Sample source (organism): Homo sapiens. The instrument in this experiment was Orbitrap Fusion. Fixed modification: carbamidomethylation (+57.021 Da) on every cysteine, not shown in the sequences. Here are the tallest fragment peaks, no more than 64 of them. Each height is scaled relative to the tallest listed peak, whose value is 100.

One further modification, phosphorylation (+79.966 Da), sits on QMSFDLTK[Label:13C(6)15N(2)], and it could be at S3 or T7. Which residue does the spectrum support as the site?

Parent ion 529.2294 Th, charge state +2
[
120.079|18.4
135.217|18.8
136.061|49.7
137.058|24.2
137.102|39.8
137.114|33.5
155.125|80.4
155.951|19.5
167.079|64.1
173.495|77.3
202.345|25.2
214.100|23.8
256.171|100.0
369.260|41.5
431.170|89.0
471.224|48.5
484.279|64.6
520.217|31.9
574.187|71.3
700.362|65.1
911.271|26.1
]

A modification at S3 accounts for y2 at 256.171 and y4 at 484.279, whereas one at T7 does not. The residue carrying it is S3: QMS[Phospho]FDLTK[Label:13C(6)15N(2)].

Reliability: near certain, 99%
Annotation: 120.079 (imm. F), 137.114 (y1-H2O), 155.125 (y1), 256.171 (y2), 484.279 (y4), 520.217 (prec-H2O²⁺), 700.362 (y6-H3PO4)